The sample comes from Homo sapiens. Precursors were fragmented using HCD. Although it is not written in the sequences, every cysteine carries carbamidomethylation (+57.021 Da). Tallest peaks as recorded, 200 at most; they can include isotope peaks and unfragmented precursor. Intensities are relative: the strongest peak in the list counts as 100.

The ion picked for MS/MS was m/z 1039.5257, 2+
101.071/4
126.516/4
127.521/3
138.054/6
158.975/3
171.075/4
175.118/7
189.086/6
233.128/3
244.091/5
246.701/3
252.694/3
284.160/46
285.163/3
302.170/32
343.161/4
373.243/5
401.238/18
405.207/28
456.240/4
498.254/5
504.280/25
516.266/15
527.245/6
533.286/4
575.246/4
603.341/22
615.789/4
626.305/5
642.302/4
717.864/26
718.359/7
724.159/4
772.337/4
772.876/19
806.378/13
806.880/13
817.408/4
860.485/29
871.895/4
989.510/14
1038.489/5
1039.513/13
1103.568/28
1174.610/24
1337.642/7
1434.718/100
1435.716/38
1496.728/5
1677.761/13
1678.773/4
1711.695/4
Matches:
1. STLVDQPYANEGTVVVTER: very strong, 99%
Modified residues: none
Precursor mass error: +2.0 ppm
Share of listed intensity explained: 79%
Bond coverage: 13 of 18
Protein match: Desmoglein-2 (DSG2, Q14126)
Protein positions: 972-990
Residues the ladder does not order: S1-T2, P7-Y8, G12-V14, T17-E18
Peak identities: 175.118 y1, 405.207 y3, 504.280 y4, 603.341 y5, 860.485 y8, 989.510 y9, 1103.568 y10, 1174.610 y11, 1434.718 y13, 717.864 y13 2+, 189.086 b2, 302.170 b3, 401.238 b4, 516.266 b5, 772.876 y14-H2O 2+, 171.075 b2-H2O, 284.160 b3-H2O, 498.254 b5-H2O, 626.305 b6-H2O, 373.243 a4, 244.091 int(DQ), 343.161 int(VDQ), 575.246 int(PYANE), 101.071 imm(Q), 285.163 b3-H2O isotope, 718.359 y13 2+ isotope, 1435.716 y13 isotope